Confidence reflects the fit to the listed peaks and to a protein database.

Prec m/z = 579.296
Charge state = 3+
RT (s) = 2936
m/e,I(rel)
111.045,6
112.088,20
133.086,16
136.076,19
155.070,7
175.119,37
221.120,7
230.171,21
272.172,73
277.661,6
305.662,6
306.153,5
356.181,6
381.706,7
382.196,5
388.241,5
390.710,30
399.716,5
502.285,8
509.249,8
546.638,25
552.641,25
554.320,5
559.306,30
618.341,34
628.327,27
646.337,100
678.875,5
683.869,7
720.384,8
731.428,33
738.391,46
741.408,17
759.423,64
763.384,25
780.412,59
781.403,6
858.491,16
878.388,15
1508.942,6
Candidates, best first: {"(tmt)-TGNGSLVPEGRS(ph)PR": 0.99}
Chemical formula: C66[13C]4H120N22[15N]O26P
Monoisotopic mass: 1734.8617 Da
Matched intensity: 74%
Cleavages seen: 8 of 13
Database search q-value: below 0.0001
Taxon: Mus musculus
Marked peaks: 175.119 y1 | 272.172 y2 | 878.388 y7 | 388.241 b2 | 502.285 b3 | 559.306 b4 | 646.337 b5 | 759.423 b6 | 858.491 b7 | 554.320 y5-H3PO4 | 277.661 y5-H3PO4 2+ | 780.412 y7-H3PO4 | 390.710 y7-H3PO4 2+ | 628.327 b5-H2O | 741.408 b6-H2O | 683.869 b12-H3PO4 2+ | 618.341 a5 | 731.428 a6 | 546.638 precursor-H3PO4 3+ | 112.088 imm R-NH3 | 230.171 tag ion

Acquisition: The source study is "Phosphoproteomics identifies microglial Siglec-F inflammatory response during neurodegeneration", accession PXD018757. organism=Mus musculus. The sample: method: TMT labelled, phosphopeptide enrichment, LC-MS/MS. The enzyme used for digestion was trypsin. Fragment ions were generated by HCD.